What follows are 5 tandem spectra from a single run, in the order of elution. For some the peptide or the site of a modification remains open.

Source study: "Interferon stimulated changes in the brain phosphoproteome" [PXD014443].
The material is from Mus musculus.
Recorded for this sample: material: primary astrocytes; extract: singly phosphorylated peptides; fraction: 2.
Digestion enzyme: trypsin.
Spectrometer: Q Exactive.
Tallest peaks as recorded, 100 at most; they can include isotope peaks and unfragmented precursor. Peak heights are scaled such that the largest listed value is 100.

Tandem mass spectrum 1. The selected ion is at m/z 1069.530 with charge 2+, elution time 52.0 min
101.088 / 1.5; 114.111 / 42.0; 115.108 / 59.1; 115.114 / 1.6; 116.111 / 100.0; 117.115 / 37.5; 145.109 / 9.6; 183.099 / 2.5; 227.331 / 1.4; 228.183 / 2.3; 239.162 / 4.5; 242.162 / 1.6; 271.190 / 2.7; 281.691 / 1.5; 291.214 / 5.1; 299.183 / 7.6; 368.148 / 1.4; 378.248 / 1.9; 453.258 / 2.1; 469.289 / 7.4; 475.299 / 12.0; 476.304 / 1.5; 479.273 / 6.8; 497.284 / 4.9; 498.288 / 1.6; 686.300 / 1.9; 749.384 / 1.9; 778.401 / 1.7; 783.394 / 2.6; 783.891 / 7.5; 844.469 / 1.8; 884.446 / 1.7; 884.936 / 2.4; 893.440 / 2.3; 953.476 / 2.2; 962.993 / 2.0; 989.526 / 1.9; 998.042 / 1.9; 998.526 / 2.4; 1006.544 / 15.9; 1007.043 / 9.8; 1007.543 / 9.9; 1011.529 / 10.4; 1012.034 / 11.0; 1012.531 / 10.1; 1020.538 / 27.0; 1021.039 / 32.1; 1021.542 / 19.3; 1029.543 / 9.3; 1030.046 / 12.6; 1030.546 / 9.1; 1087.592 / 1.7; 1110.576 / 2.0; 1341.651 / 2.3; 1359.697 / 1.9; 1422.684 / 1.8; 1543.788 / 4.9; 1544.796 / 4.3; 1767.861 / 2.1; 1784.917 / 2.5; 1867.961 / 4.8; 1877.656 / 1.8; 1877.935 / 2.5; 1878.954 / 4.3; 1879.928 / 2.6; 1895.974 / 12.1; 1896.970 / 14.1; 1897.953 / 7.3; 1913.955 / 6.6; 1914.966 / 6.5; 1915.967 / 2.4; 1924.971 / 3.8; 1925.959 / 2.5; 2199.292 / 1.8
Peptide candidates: {"(itraq4)-PGPTPSGTNVGSSGRS(ph)PSK(itraq4)": "85%", "(itraq4)-PGPTPSGTNVGSS(ph)GRSPSK(itraq4)": "5%"}
Monoisotopic mass: 2137.0408 Da
Matched intensity: 64%
Protein match: Protein transport protein Sec61 subunit beta (Sec61b, Q9CQS8)
Annotation (first sequence):
* 114.11 = reporter ion
* 115.11 = reporter ion
* 115.11 = reporter ion
* 116.11 = reporter ion
* 117.12 = reporter ion
* 145.11 = whole tag
* 242.16 = b1
* 271.19 = a2
* 291.21 = y1
* 299.18 = b2
* 378.25 = y2
* 469.29 = a4
* 475.30 = y3
* 476.30 = y3+i
* 479.27 = b4-18
* 497.28 = b4
* 498.29 = b4+i
* 783.39 = b16-98^2
* 844.47 = y7-98
* 953.48 = b9
* 1020.54 = precursor-98^2
* 1021.04 = precursor-98^2+i
* 1021.54 = precursor-98^2+2i
* 1087.59 = y10-98
* 1359.70 = y13-98
* 1543.79 = y15-98
* 1544.80 = y15-98+i

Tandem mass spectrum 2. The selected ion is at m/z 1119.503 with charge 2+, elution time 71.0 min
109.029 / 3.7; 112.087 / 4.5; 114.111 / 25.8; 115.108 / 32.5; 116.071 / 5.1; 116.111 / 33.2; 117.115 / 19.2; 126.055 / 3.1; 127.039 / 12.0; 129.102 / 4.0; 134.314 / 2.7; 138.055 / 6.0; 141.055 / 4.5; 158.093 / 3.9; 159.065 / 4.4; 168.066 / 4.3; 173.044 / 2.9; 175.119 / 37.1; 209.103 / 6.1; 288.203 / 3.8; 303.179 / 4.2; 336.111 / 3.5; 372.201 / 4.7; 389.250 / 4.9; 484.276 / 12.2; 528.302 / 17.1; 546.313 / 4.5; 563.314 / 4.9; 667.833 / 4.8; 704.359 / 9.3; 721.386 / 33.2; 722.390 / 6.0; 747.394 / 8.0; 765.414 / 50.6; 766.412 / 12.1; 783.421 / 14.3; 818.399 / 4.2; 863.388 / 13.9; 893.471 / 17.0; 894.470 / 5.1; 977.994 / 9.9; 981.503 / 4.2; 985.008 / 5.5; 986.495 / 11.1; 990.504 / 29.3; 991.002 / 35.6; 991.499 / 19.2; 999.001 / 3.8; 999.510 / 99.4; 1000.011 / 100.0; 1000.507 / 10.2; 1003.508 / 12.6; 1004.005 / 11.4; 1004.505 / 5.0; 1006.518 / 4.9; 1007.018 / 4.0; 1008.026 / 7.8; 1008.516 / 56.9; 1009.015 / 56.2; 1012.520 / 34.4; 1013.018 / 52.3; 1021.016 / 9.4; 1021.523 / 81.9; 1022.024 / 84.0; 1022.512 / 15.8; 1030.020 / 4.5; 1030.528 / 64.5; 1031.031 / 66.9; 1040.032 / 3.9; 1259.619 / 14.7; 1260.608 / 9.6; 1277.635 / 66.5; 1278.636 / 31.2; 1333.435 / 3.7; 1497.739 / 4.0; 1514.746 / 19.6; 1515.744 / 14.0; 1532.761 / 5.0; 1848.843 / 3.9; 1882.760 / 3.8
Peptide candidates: {"(itraq4)-GTS(ph)RPGT(ph)PSAEAASTSSTLR": "85%", "(itraq4)-GTS(ph)RPGTPS(ph)AEAASTSSTLR": "5%"}
Monoisotopic mass: 2236.9848 Da
Matched intensity: 26%
Protein match: General transcription factor IIF subunit 1 (Gtf2f1, Q3THK3)
Annotation (first sequence):
* 112.09 = imm(R-17)
* 114.11 = reporter ion
* 115.11 = reporter ion
* 116.11 = reporter ion
* 117.12 = reporter ion
* 158.09 = y1-17
* 175.12 = y1
* 288.20 = y2
* 303.18 = b2
* 372.20 = b3-98
* 389.25 = y3
* 528.30 = b4-98
* 563.31 = y5
* 863.39 = b7-98
* 893.47 = y9
* 894.47 = y9+i
* 1022.51 = y10
* 1259.62 = y13-18
* 1277.64 = y13
* 1278.64 = y13+i
* 1514.75 = y16-98
* 1515.74 = y16-98+i

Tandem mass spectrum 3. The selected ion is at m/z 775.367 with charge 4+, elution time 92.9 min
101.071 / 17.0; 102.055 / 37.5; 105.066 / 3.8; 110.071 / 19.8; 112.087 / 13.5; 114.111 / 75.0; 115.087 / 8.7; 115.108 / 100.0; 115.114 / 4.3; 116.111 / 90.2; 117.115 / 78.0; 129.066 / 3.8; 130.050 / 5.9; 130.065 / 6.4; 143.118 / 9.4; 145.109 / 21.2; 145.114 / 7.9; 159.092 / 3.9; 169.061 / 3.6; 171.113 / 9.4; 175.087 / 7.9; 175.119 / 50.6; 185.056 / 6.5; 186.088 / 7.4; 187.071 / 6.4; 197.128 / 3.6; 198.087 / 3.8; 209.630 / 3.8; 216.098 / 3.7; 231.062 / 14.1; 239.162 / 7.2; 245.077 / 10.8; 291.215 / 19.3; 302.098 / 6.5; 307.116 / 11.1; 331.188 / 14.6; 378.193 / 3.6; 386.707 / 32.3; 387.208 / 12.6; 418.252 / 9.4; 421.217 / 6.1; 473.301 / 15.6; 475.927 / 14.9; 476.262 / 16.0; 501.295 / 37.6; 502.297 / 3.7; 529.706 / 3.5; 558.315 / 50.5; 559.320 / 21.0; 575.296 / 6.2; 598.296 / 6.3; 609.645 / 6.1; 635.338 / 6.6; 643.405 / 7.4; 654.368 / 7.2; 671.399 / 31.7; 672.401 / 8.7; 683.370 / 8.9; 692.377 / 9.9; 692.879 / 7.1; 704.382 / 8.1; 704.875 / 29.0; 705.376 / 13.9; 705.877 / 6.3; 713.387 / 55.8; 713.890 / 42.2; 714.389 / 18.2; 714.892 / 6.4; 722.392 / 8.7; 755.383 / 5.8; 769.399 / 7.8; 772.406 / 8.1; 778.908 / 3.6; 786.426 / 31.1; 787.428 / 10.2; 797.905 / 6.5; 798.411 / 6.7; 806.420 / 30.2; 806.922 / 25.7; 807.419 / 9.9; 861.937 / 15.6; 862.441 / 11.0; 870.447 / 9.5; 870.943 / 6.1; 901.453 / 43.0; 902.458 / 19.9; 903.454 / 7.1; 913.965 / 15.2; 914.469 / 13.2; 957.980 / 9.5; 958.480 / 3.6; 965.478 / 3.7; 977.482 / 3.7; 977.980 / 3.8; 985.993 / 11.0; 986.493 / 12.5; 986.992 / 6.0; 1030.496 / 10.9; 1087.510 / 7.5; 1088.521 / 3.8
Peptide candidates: {"(itraq4)-WGLGLDDEGSSQGEPQSK(itraq4)S(ph)PQESRR": "98%"}
Monoisotopic mass: 3097.4346 Da
Matched intensity: 79%
Annotation:
* 101.07 = imm(Q)
* 102.06 = imm(E)
* 112.09 = imm(R-17)
* 114.11 = reporter ion
* 115.11 = reporter ion
* 115.11 = reporter ion
* 116.11 = reporter ion
* 117.12 = reporter ion
* 143.12 = internal GL-28
* 145.11 = whole tag
* 159.09 = imm(W)
* 169.06 = internal EG-18
* 171.11 = internal GL
* 175.12 = y1
* 186.09 = internal QG
* 187.07 = internal EG
* 198.09 = internal SQ-18
* 209.63 = y3^2
* 216.10 = internal SQ
* 231.06 = internal DD
* 245.08 = internal DE
* 302.10 = internal DEG
* 331.19 = b1
* 378.19 = y6-17^2
* 386.71 = y6^2
* 387.21 = y6^2+i
* 418.25 = y3
* 421.22 = y7-98^2
* 473.30 = a3
* 501.30 = b3
* 502.30 = b3+i
* 558.32 = b4
* 559.32 = b4+i
* 598.30 = internal PQESR
* 643.41 = a5
* 671.40 = b5
* 672.40 = b5+i
* 713.39 = y11-98^2
* 713.89 = y11-98^2+i
* 714.39 = y11-98^2+2i
* 714.89 = y11-98^2+3i
* 755.38 = y6-17
* 772.41 = y6
* 786.43 = b6
* 787.43 = b6+i
* 806.42 = y13-98^2
* 806.92 = y13-98^2+i
* 807.42 = y13-98^2+2i
* 870.45 = y14-98^2
* 870.94 = y14-98^2+i
* 901.45 = b7
* 902.46 = b7+i
* 903.45 = b7+2i
* 913.97 = y15-98^2
* 914.47 = y15-98^2+i
* 985.99 = y17-98^2
* 986.49 = y17-98^2+i
* 986.99 = y17-98^2+2i
* 1030.50 = b8
* 1087.51 = b9
* 1088.52 = b9+i

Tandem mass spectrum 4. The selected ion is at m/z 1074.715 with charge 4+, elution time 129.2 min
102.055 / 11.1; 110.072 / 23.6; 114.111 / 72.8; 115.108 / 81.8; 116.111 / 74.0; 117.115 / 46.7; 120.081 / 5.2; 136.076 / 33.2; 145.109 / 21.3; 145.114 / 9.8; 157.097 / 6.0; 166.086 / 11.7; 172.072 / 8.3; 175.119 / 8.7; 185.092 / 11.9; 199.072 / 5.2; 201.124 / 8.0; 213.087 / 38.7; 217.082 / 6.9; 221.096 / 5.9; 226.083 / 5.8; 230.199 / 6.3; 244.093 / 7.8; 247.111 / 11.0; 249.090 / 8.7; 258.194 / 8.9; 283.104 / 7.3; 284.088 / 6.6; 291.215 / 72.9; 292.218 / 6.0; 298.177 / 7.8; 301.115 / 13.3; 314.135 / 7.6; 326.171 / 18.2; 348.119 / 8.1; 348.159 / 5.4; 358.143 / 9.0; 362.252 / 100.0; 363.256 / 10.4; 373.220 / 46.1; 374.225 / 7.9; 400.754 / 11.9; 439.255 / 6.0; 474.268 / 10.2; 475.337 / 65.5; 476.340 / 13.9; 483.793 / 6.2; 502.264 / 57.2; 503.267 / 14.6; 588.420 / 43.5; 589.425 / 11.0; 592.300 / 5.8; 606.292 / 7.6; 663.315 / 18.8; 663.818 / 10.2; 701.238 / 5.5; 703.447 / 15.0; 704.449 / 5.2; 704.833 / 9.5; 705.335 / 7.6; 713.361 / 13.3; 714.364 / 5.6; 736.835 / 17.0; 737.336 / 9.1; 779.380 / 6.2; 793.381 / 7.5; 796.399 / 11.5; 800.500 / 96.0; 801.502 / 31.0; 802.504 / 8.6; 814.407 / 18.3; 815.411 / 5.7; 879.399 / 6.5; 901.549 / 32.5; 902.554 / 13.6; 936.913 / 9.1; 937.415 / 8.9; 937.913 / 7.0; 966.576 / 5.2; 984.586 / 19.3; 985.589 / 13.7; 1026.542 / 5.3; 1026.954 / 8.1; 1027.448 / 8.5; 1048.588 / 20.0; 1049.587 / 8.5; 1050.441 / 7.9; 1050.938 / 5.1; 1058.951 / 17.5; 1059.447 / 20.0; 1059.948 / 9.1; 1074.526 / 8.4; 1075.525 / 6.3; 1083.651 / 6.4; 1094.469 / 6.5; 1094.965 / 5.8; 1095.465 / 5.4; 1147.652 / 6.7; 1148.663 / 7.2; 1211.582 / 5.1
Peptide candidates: {"(itraq4)-IDEPNTPYHNM(ox)IGDDEDAY(ph)SDSEGNEVM(ox)TPDILAK(itraq4)": "35%", "(itraq4)-IDEPNTPYHNM(ox)IGDDEDAYSDS(ph)EGNEVM(ox)TPDILAK(itraq4)": "35%", "(itraq4)-IDEPNTPYHNM(ox)IGDDEDAYS(ph)DSEGNEVM(ox)TPDILAK(itraq4)": "30%"}
Annotation (first sequence):
* 102.06 = imm(E)
* 110.07 = imm(H)
* 114.11 = reporter ion
* 115.11 = reporter ion
* 116.11 = reporter ion
* 117.12 = reporter ion
* 136.08 = imm(Y)
* 145.11 = whole tag
* 172.07 = internal GN
* 185.09 = internal PD-28
* 199.07 = internal SE-18
* 213.09 = internal PD
* 217.08 = internal SE
* 221.10 = internal M(ox)T-28
* 226.08 = internal NE-18
* 230.20 = a1
* 244.09 = internal NE
* 247.11 = internal VM(ox)
* 249.09 = internal M(ox)T
* 258.19 = b1
* 283.10 = internal EGN-18
* 291.22 = y1
* 292.22 = y1+i
* 301.12 = internal EGN
* 314.14 = internal TPD
* 326.17 = internal PDI
* 348.16 = internal VM(ox)T
* 362.25 = y2
* 363.26 = y2+i
* 373.22 = b2
* 374.23 = b2+i
* 400.75 = y6^2
* 439.26 = internal PDIL
* 474.27 = a3
* 475.34 = y3
* 476.34 = y3+i
* 502.26 = b3
* 503.27 = b3+i
* 588.42 = y4
* 589.43 = y4+i
* 606.29 = b9^2
* 663.32 = b10^2
* 663.82 = b10^2+i
* 703.45 = y5
* 704.45 = y5+i
* 713.36 = b5
* 714.36 = b5+i
* 736.84 = b11^2
* 737.34 = b11^2+i
* 793.38 = b12^2
* 796.40 = b6-18
* 800.50 = y6
* 801.50 = y6+i
* 802.50 = y6+2i
* 814.41 = b6
* 815.41 = b6+i
* 879.40 = b14^2
* 901.55 = y7
* 902.55 = y7+i
* 936.91 = b15^2
* 937.42 = b15^2+i
* 937.91 = b15^2+2i
* 984.59 = y8-64
* 985.59 = y8-64+i
* 1048.59 = y8
* 1049.59 = y8+i
* 1050.44 = b17-17^2
* 1050.94 = b17-17^2+i
* 1058.95 = b17^2
* 1059.45 = b17^2+i
* 1059.95 = b17^2+2i
* 1083.65 = y9-64
* 1094.47 = b18^2
* 1094.97 = b18^2+i
* 1095.47 = b18^2+2i
* 1147.65 = y9
* 1148.66 = y9+i
* 1211.58 = b9

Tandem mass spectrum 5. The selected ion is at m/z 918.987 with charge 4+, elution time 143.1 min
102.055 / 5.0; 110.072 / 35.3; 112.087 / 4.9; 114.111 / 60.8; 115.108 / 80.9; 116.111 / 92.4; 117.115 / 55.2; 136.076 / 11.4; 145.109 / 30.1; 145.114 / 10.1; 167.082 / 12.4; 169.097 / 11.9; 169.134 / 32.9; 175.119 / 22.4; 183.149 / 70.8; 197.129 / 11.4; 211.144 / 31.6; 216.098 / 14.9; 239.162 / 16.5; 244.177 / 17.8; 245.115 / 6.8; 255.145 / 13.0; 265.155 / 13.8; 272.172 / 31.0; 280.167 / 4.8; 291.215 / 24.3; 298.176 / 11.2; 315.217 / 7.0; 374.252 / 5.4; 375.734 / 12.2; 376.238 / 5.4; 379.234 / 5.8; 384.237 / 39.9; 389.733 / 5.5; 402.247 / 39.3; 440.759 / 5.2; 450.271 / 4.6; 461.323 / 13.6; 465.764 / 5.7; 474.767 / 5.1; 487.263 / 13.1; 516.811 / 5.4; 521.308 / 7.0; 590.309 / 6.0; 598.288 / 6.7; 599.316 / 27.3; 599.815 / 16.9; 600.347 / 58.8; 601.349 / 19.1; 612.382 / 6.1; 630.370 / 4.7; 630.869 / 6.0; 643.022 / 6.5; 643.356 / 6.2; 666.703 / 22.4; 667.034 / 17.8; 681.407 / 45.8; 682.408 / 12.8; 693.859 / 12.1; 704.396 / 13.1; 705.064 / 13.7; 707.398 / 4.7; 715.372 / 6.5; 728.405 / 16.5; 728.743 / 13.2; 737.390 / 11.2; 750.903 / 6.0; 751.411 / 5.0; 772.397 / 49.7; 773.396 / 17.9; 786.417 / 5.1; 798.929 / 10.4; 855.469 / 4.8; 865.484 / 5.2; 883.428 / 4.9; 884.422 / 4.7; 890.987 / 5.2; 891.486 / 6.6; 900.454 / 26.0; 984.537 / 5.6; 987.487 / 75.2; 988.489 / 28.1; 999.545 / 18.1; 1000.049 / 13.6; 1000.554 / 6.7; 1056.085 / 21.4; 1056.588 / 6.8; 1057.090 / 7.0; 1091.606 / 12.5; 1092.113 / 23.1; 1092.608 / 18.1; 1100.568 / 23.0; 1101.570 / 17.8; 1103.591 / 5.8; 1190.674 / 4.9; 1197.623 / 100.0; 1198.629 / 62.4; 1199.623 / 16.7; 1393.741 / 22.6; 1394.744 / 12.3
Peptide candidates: {"(itraq4)-VASPLS(ph)PTSLTHTSRPPAALAPVPLSQGDLSQPR": "95%"}
Monoisotopic mass: 3671.9158 Da
Matched intensity: 80%
Protein match: PHD finger protein 23 (Phf23, Q8BSN5)
Annotation:
* 110.07 = imm(H)
* 112.09 = imm(R-17)
* 114.11 = reporter ion
* 115.11 = reporter ion
* 116.11 = reporter ion
* 117.12 = reporter ion
* 145.11 = whole tag
* 169.10 = internal PA
* 169.13 = internal PV-28
* 175.12 = y1
* 183.15 = internal PL-28
* 197.13 = internal PV
* 211.14 = internal PL
* 216.10 = internal SQ
* 244.18 = b1
* 255.15 = y2-17
* 272.17 = y2
* 280.17 = internal SPL-18
* 298.18 = internal SPL
* 315.22 = b2
* 374.25 = a3
* 384.24 = b3-18
* 402.25 = b3
* 450.27 = internal PPAAL
* 487.26 = y4
* 521.31 = internal PPAALA
* 590.31 = y11-18^2
* 598.29 = internal PLSQGD
* 599.32 = y11^2
* 599.82 = y11^2+i
* 600.35 = y5
* 601.35 = y5+i
* 612.38 = b5
* 681.41 = b6-98
* 682.41 = b6-98+i
* 715.37 = y6
* 772.40 = y7
* 773.40 = y7+i
* 883.43 = y8-17
* 900.45 = y8
* 987.49 = y9
* 988.49 = y9+i
* 999.55 = b19-98^2
* 1000.05 = b19-98^2+i
* 1000.55 = b19-98^2+2i
* 1056.09 = b20-98^2
* 1056.59 = b20-98^2+i
* 1057.09 = b20-98^2+2i
* 1091.61 = b21-98^2
* 1092.11 = b21-98^2+i
* 1092.61 = b21-98^2+2i
* 1100.57 = y10
* 1101.57 = y10+i
* 1197.62 = y11
* 1198.63 = y11+i
* 1199.62 = y11+2i
* 1393.74 = y13
* 1394.74 = y13+i